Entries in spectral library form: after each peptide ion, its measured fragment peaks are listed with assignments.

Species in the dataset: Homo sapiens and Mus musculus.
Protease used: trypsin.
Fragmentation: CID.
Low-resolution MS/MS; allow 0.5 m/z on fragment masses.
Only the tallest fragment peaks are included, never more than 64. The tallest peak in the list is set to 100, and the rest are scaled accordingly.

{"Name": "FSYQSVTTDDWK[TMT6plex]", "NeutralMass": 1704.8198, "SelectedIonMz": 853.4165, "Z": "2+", "m_z": [292.09, 368.14, 376.24, 379.13, 380.13, 385.35, 413.17, 445.36, 460.36, 526.17, 529.27, 547.46, 548.24, 549.38, 562.40, 565.20, 566.31, 577.35, 595.11, 612.10, 613.46, 614.33, 645.78, 649.18, 655.05, 676.21, 677.27, 678.04, 694.36, 695.52, 712.38, 727.45, 732.26, 736.36, 750.18, 777.25, 779.81, 792.36, 795.35, 813.42, 826.35, 835.42, 844.71, 878.18, 893.39, 894.36, 896.41, 958.32, 976.45, 979.34, 994.56, 1011.58, 1029.54, 1093.54, 1094.72, 1144.32, 1162.53, 1180.66, 1294.36, 1308.72, 1312.35, 1313.01, 1330.53, 1331.42], "intensity": [5, 3, 22, 3, 2, 3, 2, 2, 2, 8, 7, 2, 10, 2, 19, 2, 4, 2, 3, 2, 3, 2, 6, 4, 3, 4, 18, 2, 15, 2, 15, 3, 2, 13, 2, 3, 2, 27, 7, 5, 4, 18, 3, 2, 32, 4, 3, 4, 3, 2, 100, 2, 5, 19, 2, 4, 6, 29, 2, 2, 2, 2, 4, 3], "label": ["", "", "y1", "", "", "", "", "", "", "b4", "", "", "", "", "y2", "", "", "", "b5-H2O", "", "", "", "", "", "y9 2+", "", "y3", "", "b6-H2O", "b6-H2O M+1", "b6", "", "", "y10 2+", "", "", "y11 2+", "y4", "b7-H2O", "b7", "", "", "", "", "y5", "y5 M+1", "b8-H2O", "", "y6-H2O", "", "y6", "b9-H2O", "b9", "y7", "y7 M+1", "b10", "y8-H2O", "y8", "", "", "", "", "b11", "b11 M+1"]}
Confidence: firm

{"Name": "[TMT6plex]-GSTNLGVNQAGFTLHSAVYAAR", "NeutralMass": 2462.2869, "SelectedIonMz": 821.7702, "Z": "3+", "m_z": [288.12, 371.85, 380.36, 480.19, 533.78, 542.33, 544.79, 550.65, 569.46, 577.83, 579.25, 586.36, 589.48, 606.65, 614.91, 646.87, 650.28, 651.39, 682.37, 700.06, 702.32, 714.41, 737.78, 739.79, 744.03, 746.45, 759.36, 760.29, 786.25, 790.69, 795.23, 799.91, 803.38, 807.51, 810.33, 812.80, 850.11, 858.69, 863.76, 864.45, 874.67, 893.60, 907.88, 934.26, 943.06, 972.48, 973.43, 987.16, 987.83, 988.63, 992.77, 1074.65, 1088.53, 1089.66, 1100.76, 1101.56, 1145.11, 1154.54, 1171.54, 1228.65, 1235.74, 1292.77, 1293.87, 1364.10], "intensity": [7, 7, 7, 13, 7, 15, 15, 17, 7, 12, 9, 49, 21, 8, 14, 17, 27, 11, 13, 7, 21, 7, 87, 10, 7, 8, 35, 13, 15, 11, 9, 21, 15, 10, 29, 23, 8, 73, 10, 9, 100, 10, 15, 17, 10, 18, 7, 14, 10, 10, 24, 8, 25, 17, 8, 7, 14, 10, 14, 12, 9, 28, 20, 18], "label": ["", "", "b6 2+", "y4", "", "", "", "", "y16 3+", "", "y5", "b10 2+", "b4", "", "b11 2+", "y12 2+", "y6", "y6 M+1", "y13 2+", "", "b5", "", "y7 or y14-H2O 2+", "", "", "y14 2+", "b6", "b6 M+1", "", "", "", "", "y15 2+", "", "", "", "", "b7", "", "b15 2+", "y8", "", "b16 2+", "b17-H2O 2+", "b17 2+", "b8", "b8 M+1", "", "y9", "", "b18 2+", "", "y10", "y10 M+1", "b9", "", "b21 2+", "", "b10", "b11", "y11", "y12", "y12 M+1", ""]}
Confidence: firm

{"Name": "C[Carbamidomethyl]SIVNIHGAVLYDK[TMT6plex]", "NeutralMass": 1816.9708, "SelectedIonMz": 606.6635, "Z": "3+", "m_z": [220.23, 248.07, 249.25, 327.72, 343.22, 361.09, 376.35, 384.66, 432.28, 439.68, 460.34, 462.93, 468.35, 471.86, 476.86, 491.31, 492.34, 493.30, 498.42, 512.28, 516.21, 516.83, 517.73, 524.30, 526.51, 527.61, 542.57, 564.68, 566.29, 568.76, 569.46, 574.10, 574.86, 583.00, 590.51, 592.03, 592.77, 595.47, 600.28, 650.26, 653.65, 654.39, 655.46, 664.47, 680.49, 683.52, 721.88, 729.17, 729.97, 734.41, 767.37, 768.46, 785.90, 786.60, 804.79, 820.76, 821.70, 866.31, 874.33, 891.91, 1051.34, 1052.16, 1164.47, 1165.98], "intensity": [6, 9, 5, 9, 10, 5, 20, 18, 6, 5, 5, 7, 4, 4, 28, 86, 9, 4, 4, 14, 18, 11, 16, 11, 78, 8, 5, 5, 7, 15, 12, 23, 7, 77, 9, 9, 6, 8, 5, 13, 8, 100, 33, 33, 29, 5, 8, 25, 29, 5, 31, 22, 29, 21, 4, 5, 4, 5, 4, 4, 15, 16, 6, 6], "label": ["", "b2", "", "y3 2+", "b3-H2O", "b3", "y1", "", "", "", "", "", "", "", "b9 2+", "y2", "y2 M+1", "", "", "", "", "", "b10-NH3 2+ or b10-H2O 2+", "y12 3+", "b10 2+", "", "", "", "y8 2+", "", "", "b5 or b11-H2O 2+", "", "b11 2+", "", "", "", "", "", "", "", "y3", "y3 M+1", "b12 2+", "", "", "b13 2+", "", "", "", "y4", "", "y12 2+", "", "", "", "", "y5", "", "", "b10", "", "b11", ""]}
Confidence: firm

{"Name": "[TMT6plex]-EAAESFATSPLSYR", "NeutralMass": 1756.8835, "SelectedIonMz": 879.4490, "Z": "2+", "m_z": [331.29, 359.12, 402.41, 430.23, 473.41, 501.29, 602.11, 618.38, 630.24, 635.34, 686.15, 699.43, 702.37, 704.28, 705.43, 717.29, 722.40, 815.10, 823.36, 832.04, 836.21, 839.57, 846.46, 847.76, 848.60, 849.24, 855.24, 856.03, 857.36, 858.33, 861.61, 864.50, 870.35, 894.52, 935.42, 976.30, 992.31, 1018.53, 1036.44, 1037.15, 1041.66, 1087.53, 1095.22, 1105.52, 1106.23, 1123.67, 1128.54, 1129.62, 1257.63, 1328.59, 1329.49, 1333.63, 1399.75, 1400.97, 1402.59, 1420.80, 1528.72, 1530.04, 1565.78, 1599.86, 1600.84, 1601.85, 1602.87, 1603.89], "intensity": [23, 55, 11, 48, 12, 36, 12, 29, 66, 39, 7, 14, 7, 6, 7, 60, 26, 9, 22, 6, 8, 6, 34, 17, 13, 6, 6, 7, 31, 12, 13, 73, 48, 41, 36, 9, 8, 16, 28, 7, 43, 11, 7, 36, 7, 25, 100, 19, 54, 46, 7, 18, 68, 9, 6, 6, 12, 6, 15, 50, 36, 22, 29, 31], "label": ["a1", "b1", "", "b2", "a3", "b3", "", "y5-NH3", "b4", "y5", "", "b5-H2O", "", "y6-H2O", "y6-NH3", "b5", "y6", "", "y7", "", "", "", "b6-H2O", "", "", "", "", "", "", "", "", "b6", "p-H2O 2+", "y8", "b7", "", "", "b8-H2O", "b8", "", "y9", "", "", "b9-H2O", "", "b9", "y10", "y10 M+1", "y11", "y12", "y12 M+1", "b11", "y13", "", "b12-H2O", "b12", "", "", "b13-H2O", "", "", "", "", ""]}
Confidence: firm

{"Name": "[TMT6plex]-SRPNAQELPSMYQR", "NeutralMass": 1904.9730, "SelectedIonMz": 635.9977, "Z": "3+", "m_z": [248.27, 304.20, 342.98, 369.72, 391.40, 431.53, 437.27, 442.42, 482.27, 492.93, 498.06, 506.73, 509.11, 511.03, 533.32, 537.43, 544.26, 549.71, 561.28, 563.48, 600.58, 602.76, 607.67, 611.72, 616.19, 625.91, 630.38, 654.98, 655.81, 677.86, 684.16, 684.89, 707.57, 709.13, 710.33, 711.16, 711.87, 721.11, 756.74, 765.26, 778.25, 781.25, 782.32, 788.50, 802.44, 809.88, 832.83, 838.65, 852.18, 866.49, 875.56, 876.39, 894.40, 913.13, 995.41, 1012.48, 1023.36, 1094.86, 1112.94, 1114.44, 1116.15, 1116.77, 1125.60, 1151.64], "intensity": [11, 19, 19, 34, 29, 19, 15, 29, 10, 15, 30, 100, 10, 9, 11, 9, 10, 21, 10, 80, 16, 12, 20, 16, 13, 25, 15, 16, 13, 16, 11, 13, 18, 11, 27, 14, 17, 57, 10, 20, 12, 100, 19, 14, 22, 11, 18, 25, 21, 14, 28, 53, 26, 15, 13, 14, 21, 9, 17, 38, 12, 9, 16, 16], "label": ["", "", "", "", "", "", "", "b6 2+", "", "", "b7-H2O 2+ or b7-NH3 2+", "b7 2+", "", "", "", "", "", "", "", "b8 2+", "", "b9-H2O 2+ or y10-H2O 2+", "", "y10 2+ or b9 2+", "", "", "", "", "", "", "y5", "", "", "", "", "", "", "b11 2+", "", "", "", "y6", "y6 M+1", "", "b12 2+", "", "", "", "", "", "", "", "y7", "", "", "b7", "y8", "", "", "", "", "", "b8", "y9"]}
Confidence: firm

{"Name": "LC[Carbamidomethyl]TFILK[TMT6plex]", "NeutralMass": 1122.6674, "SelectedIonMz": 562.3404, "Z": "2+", "m_z": [230.26, 274.18, 284.09, 300.03, 375.14, 376.30, 377.36, 416.82, 462.44, 467.37, 489.41, 490.53, 497.00, 497.80, 504.21, 505.95, 507.81, 511.43, 512.13, 516.43, 522.35, 523.37, 526.37, 527.22, 531.22, 532.70, 534.28, 537.28, 541.53, 544.35, 547.51, 548.74, 551.99, 553.34, 555.22, 580.77, 590.49, 593.56, 602.39, 603.21, 604.93, 607.19, 617.27, 626.62, 627.24, 635.26, 636.18, 643.27, 652.94, 657.28, 678.10, 682.80, 692.13, 693.35, 696.79, 727.85, 730.42, 744.22, 748.37, 749.46, 850.49, 965.66, 966.58, 967.58], "intensity": [10, 20, 7, 4, 12, 92, 8, 20, 5, 7, 100, 7, 6, 4, 13, 4, 16, 4, 12, 5, 29, 4, 7, 9, 4, 11, 6, 6, 6, 12, 62, 6, 4, 72, 5, 5, 4, 4, 31, 12, 5, 5, 25, 11, 4, 52, 7, 4, 8, 5, 7, 7, 5, 25, 6, 4, 8, 5, 34, 28, 52, 5, 8, 7], "label": ["", "b2", "", "", "b3", "y1", "y1 M+1", "y5-H2O 2+", "", "", "y2", "y2 M+1", "", "", "b4-H2O", "", "", "", "", "", "b4", "b4 M+1", "", "", "", "", "", "", "", "", "", "", "", "p-H2O 2+", "", "", "", "", "y3", "y3 M+1", "", "", "b5-H2O", "", "", "b5", "b5 M+1", "", "", "", "", "", "", "", "", "", "b6-H2O", "", "b6", "y4", "y5", "", "", ""]}
Confidence: firm